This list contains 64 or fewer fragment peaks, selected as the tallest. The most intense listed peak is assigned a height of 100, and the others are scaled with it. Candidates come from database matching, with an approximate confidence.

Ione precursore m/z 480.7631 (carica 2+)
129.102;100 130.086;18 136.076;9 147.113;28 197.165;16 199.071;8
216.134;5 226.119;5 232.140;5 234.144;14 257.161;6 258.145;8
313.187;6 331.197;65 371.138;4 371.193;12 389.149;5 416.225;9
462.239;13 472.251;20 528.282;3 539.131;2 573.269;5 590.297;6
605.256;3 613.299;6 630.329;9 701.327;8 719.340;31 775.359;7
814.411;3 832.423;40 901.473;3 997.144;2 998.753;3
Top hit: KLEQMPSK, 99%
Formula: C41H73N11O13S
Monoisotopic mass: 959.5110 Da
Cleavages seen: 7 of 7
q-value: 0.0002
Protein: Poly [ADP-ribose] polymerase 1 (PARP1, P09874)
Location: 600-607
Observed mass: 959.512 Da
Cleavage: one end was not made by the enzyme
Order not shown by the fragments: none
Matched peaks: 147.113 (y1); 234.144 (y2); 331.197 (y3); 462.239 (y4); 590.297 (y5); 719.340 (y6); 832.423 (y7); 630.329 (b5); 814.411 (b7); 129.102 (y1-H2O); 130.086 (y1-NH3); 216.134 (y2-H2O); 313.187 (y3-H2O); 573.269 (y5-NH3); 701.327 (y6-H2O); 613.299 (b5-NH3); 472.251 (precursor-NH3^2+); 371.138 (internal EQM-H2O); 371.193 (internal LEQ); 389.149 (internal EQM)

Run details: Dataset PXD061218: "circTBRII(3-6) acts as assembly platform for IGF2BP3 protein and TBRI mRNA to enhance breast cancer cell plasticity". This sample is of Homo sapiens origin. Protein digestion was performed with trypsin. Acquisition details: instrument Orbitrap Exploris 480, fragmentation HCD.